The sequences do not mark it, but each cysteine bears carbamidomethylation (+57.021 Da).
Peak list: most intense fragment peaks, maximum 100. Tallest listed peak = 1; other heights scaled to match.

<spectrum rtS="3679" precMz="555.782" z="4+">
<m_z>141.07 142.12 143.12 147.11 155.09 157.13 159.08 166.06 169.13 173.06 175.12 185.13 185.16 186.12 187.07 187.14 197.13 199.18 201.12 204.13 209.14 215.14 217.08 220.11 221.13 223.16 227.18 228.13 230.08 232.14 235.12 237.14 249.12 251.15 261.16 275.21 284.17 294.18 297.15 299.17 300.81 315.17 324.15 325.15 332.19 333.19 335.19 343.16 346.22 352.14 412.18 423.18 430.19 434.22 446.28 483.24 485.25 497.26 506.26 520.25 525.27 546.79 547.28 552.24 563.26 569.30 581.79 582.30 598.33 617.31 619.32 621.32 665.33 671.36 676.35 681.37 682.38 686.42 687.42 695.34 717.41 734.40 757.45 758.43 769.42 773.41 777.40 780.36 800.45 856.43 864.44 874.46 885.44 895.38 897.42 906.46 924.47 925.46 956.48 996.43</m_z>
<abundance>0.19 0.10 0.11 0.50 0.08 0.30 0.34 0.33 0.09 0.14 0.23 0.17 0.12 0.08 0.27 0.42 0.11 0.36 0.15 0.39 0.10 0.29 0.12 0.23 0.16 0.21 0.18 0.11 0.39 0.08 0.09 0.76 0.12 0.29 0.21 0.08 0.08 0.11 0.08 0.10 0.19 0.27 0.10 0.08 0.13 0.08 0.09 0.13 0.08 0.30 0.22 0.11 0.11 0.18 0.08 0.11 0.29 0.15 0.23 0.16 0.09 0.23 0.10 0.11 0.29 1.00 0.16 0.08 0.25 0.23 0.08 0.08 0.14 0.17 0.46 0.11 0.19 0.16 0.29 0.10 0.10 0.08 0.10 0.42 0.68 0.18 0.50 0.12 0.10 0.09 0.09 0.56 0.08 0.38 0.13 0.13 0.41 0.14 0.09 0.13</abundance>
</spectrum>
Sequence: HLLYQNHQQALEM(ox)ISNHK 0.90
Explained intensity: 12%
Bonds covered: 9 of 17
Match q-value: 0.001
Residues the ladder does not order: H1-L2, L3-H7, L11-E12, S15-N16
Ion assignments: 147.11 y1 | 223.16 a2 | 249.12 y6³⁺ | 251.15 b2 | 284.17 y2 | 346.22 b3-H2O | 485.25 y4 | 581.79 b9²⁺ | 598.33 y5 | 617.31 b10²⁺ | 681.37 y6-CH4SO | 906.46 b7
Likely interfering peptide: GEFTIETEGK (2+), giving 187.07 b2 | 204.13 y2 | 434.22 y4 | 563.26 y5 | 676.35 y6 | 777.40 y7 | 924.47 y8

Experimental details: The sample was prepared from Rattus norvegicus. Conditions of this sample: strain: Sprague-Dawley; material: liver; treatment: disulfiram; dose: 100 mg/kg body weight; medium: standard diet; time: 12 weeks. Digestion: trypsin. Fragmentation: HCD; instrument: Q Exactive.